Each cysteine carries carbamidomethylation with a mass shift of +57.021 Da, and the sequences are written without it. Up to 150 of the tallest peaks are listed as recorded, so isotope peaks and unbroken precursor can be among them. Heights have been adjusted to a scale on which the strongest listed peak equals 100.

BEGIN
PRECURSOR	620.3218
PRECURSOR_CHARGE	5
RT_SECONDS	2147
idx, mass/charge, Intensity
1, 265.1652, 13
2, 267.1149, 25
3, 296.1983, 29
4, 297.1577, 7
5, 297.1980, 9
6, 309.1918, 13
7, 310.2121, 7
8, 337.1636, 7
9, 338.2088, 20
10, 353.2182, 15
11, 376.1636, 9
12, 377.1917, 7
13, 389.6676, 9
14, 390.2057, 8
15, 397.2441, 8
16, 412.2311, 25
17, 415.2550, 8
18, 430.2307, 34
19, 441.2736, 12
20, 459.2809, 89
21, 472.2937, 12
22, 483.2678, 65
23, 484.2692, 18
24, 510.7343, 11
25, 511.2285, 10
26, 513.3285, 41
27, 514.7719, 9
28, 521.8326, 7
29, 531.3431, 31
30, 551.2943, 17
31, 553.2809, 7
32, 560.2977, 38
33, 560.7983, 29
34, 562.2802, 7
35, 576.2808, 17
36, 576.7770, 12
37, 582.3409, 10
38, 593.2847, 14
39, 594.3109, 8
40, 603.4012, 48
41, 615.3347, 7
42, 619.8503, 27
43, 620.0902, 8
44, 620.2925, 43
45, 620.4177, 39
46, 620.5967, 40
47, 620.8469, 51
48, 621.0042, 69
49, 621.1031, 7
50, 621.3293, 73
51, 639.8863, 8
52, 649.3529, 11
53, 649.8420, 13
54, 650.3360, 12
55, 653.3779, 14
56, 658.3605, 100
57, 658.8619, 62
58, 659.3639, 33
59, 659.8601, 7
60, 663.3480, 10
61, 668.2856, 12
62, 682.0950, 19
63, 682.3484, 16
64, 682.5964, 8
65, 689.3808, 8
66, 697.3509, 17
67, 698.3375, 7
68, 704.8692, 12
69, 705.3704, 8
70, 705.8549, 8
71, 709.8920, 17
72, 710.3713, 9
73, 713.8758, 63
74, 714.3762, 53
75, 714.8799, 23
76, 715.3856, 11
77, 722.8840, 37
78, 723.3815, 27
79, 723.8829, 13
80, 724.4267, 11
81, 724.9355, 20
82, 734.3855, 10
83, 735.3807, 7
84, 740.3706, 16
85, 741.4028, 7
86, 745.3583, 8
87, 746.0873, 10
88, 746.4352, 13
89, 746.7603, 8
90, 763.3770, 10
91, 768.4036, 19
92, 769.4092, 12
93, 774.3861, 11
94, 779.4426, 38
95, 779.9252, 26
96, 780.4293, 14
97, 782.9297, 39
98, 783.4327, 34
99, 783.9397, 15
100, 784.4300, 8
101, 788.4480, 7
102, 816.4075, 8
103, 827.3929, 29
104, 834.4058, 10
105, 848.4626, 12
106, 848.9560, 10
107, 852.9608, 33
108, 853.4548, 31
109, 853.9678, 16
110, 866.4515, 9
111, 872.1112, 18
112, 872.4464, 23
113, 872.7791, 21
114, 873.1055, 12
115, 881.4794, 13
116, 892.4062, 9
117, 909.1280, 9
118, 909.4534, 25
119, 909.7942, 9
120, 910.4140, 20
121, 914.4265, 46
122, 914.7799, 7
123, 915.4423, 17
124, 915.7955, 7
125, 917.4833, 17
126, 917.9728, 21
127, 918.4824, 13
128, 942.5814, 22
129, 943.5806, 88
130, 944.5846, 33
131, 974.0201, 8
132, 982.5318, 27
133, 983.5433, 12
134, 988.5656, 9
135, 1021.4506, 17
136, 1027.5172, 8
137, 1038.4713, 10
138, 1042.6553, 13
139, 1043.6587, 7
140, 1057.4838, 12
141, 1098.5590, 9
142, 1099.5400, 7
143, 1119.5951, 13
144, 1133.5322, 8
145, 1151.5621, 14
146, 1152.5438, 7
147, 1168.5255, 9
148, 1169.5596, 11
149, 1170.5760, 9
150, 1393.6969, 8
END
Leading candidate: EIIQAECHGLLEFIEPVHTLDAVAGHAK (prob. 0.99)
Modifications: only the fixed ones
Bond coverage: 15 of 27
Measured neutral mass: 3096.573 Da
Residues whose order the peaks leave open: E1-Q4, A5-G9, F13-I14, P16-V17, G25-K28
Peak identities: 412.2311 is y4, 483.2678 is y5 +A, 582.3409 is y6 +V, 653.3779 is y7 +A, 768.4036 is y8 +D, 881.4794 is y9 +L, 982.5318 is y10 +T, 1119.5951 is y11 +H, 560.2977 is y11^2+, 658.3605 is y13^2+ +PV, 722.8840 is y14^2+ +E, 852.9608 is y16^2+ +FI, 917.4833 is y17^2+ +E, 974.0201 is y18^2+ +L, 872.1112 is y24^3+, 1038.4713 is b9, 1151.5621 is b10 +L, 576.2808 is b10^2+, 1393.6969 is b12 +LE, 697.3509 is b12^2+, 551.2943 is y11-18^2+, 649.3529 is y13-18^2+, 649.8420 is y13-17^2+, 713.8758 is y14-18^2+, 338.2088 is b3-18, 1021.4506 is b9-17, 510.7343 is b9-18^2+, 511.2285 is b9-17^2+, 1133.5322 is b10-18, 337.1636 is int AGHA, 390.2057 is int LEF, 663.3480 is int PVHTLD, 484.2692 is y5 13C, 560.7983 is y11^2+ 13C, 576.7770 is b10^2+ 13C, 658.8619 is y13^2+ 13C, 659.3639 is y13^2+ 13C2, 659.8601 is y13^2+ 13C3, 714.3762 is y14-18^2+ 13C, 714.8799 is y14-18^2+ 13C2, 715.3856 is y14-18^2+ 13C3, 723.3815 is y14^2+ 13C, 723.8829 is y14^2+ 13C2, 769.4092 is y8 13C, 853.4548 is y16^2+ 13C, 872.4464 is y24^3+ 13C, 872.7791 is y24^3+ 13C2, 983.5433 is y10 13C

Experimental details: Sample organism: Myxococcus xanthus. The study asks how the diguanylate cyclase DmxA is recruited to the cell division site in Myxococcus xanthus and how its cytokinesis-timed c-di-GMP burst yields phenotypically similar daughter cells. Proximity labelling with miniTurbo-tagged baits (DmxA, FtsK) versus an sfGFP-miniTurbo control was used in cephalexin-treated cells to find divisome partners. Experimental condition: material: cells; treatment: biotin 100 µM and cephalexin 35 µg/ml; time: 4 h; medium: 1% CTT liquid medium; extract: streptavidin enrichment of biotinylated proteins, on-bead tryptic digest. Proteins were proteolysed with trypsin. Acquired on Orbitrap Exploris 480 with HCD.